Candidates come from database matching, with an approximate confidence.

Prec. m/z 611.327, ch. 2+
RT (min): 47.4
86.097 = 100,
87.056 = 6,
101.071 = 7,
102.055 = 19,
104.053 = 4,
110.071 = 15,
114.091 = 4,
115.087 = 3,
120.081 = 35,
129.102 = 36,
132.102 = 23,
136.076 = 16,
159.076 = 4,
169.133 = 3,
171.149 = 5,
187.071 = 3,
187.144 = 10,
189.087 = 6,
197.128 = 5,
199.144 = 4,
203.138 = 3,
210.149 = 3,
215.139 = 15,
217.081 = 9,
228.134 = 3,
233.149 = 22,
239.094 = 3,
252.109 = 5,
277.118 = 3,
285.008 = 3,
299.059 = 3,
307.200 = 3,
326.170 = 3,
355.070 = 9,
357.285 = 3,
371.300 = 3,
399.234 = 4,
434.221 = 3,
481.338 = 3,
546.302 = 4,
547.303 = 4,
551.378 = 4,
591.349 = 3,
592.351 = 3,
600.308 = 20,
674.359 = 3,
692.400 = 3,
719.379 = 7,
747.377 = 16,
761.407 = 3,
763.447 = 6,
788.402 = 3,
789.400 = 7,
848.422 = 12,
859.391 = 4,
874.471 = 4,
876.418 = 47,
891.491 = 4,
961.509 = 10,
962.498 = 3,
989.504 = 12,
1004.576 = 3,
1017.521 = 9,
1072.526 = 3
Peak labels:
- y1, 132.10
- y2, 233.15
- b3, 399.23
- b5, 600.31
- b6, 747.38
- b7, 876.42
- b8, 989.50
- y1-H2O, 114.09
- y2-H2O, 215.14
- b7-NH3, 859.39
- a6, 719.38
- a7, 848.42
- a8, 961.51
- int(FE), 277.12
- L/I immonium, 86.10
- N immonium, 87.06
- E immonium, 102.06
- F immonium, 120.08
Likeliest peptide: RELSNFELTL
Conf.: confident, 99%
Formula: C54H88N14O18
Protein: FRAS1-related extracellular matrix protein 2 (FREM2, Q5SZK8)
Protein positions: 2559-2568
Precursor neutral mass: 1220.639 Da

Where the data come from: This one is from Homo sapiens. Tissue pulverised and lysed; HLA class I complexes immunopurified with W6/32 antibody on Protein G; peptides eluted in 10% acetic acid; offline RP-HPLC into 11 pooled fractions; nano LC-MS/MS on Q Exactive, label-free. Sample conditions: material: kidney tumour tissue; clinical group: renal cell carcinoma; extract: HLA class I immunopeptides (W6/32 immunoprecipitation); fraction: 7. The workflow contained no protease digestion step. The instrument in this experiment was Q Exactive HF.